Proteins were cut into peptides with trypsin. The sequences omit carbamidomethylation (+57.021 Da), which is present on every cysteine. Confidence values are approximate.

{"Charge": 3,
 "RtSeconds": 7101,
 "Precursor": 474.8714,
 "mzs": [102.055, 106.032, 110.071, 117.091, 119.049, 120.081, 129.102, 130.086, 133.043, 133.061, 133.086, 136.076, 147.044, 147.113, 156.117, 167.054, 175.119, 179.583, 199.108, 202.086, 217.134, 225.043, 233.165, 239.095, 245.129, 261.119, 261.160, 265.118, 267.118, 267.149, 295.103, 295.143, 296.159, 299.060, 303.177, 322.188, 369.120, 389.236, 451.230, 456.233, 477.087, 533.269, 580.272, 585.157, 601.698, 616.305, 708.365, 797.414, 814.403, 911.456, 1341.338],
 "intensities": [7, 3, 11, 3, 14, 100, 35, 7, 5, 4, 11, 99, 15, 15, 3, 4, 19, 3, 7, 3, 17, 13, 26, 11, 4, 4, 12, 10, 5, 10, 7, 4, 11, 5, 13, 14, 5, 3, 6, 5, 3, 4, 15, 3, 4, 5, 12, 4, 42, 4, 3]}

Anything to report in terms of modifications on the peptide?
Nope.

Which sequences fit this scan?
* YEDCFKEEFR | 99%

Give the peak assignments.
102.06 is E immonium, 120.08 is F immonium, 133.04 is C(cam) immonium, 136.08 is Y immonium, 175.12 is y1, 265.12 is a2, 322.19 is y2, 451.23 is y3, 580.27 is y4, 708.37 is y5

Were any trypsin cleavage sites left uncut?
1 altogether: after K6.

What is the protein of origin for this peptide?
2-nitropropane dioxygenase (C2842_03950, A0A0B2E3F3, Helicobacter pylori), residues 187 to 196; it is shared, with other genes numbering 12.

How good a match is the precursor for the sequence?
Theoretical m/z 474.8713; mass error +0.1 ppm.

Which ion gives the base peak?
m/z 120.081, ion F immonium, the immonium ion of phenylalanine.